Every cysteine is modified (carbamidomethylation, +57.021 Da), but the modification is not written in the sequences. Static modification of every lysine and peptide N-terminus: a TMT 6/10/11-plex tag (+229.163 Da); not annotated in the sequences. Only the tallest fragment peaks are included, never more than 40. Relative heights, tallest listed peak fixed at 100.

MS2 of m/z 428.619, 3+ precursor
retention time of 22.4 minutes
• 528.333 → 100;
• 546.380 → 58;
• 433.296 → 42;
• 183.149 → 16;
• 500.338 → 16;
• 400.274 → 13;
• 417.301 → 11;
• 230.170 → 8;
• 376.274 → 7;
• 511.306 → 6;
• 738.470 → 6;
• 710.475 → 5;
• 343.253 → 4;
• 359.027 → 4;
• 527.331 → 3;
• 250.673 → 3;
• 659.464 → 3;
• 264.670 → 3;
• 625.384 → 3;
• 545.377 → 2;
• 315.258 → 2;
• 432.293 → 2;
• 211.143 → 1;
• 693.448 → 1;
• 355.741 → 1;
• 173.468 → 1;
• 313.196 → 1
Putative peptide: LGQPILGK 0.99
Mods: only the fixed ones; Calculated monoisotopic mass: 1282.8379 Da; Explained intensity: 90%; Bonds covered: 7 of 7; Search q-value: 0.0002; Neutral mass: 1282.835 Da
Marked peaks: 183.149 -> internal PI-CO | 211.143 -> internal PI | 230.170 -> cleaved tag | 315.258 -> a1 | 343.253 -> b1 | 376.274 -> y1 | 400.274 -> b2 | 433.296 -> y2 | 500.338 -> a3 | 511.306 -> b3-NH3 | 528.333 -> b3 | 546.380 -> y3 | 625.384 -> b4 | 659.464 -> y4 | 710.475 -> a5 | 738.470 -> b5

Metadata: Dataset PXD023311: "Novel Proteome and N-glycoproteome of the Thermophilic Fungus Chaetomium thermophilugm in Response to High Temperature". The sample analysed here came from Thermochaetoides thermophila. Experimental condition: strain: CGMCC 3.17990; material: mycelium; medium: CCM medium; time: 3 days growth; temperature: 30, 50 and 55 °C mixed in one TMT set; fraction: 9. Digestion of the proteins employed trypsin. These are HCD spectra acquired on Q Exactive Plus.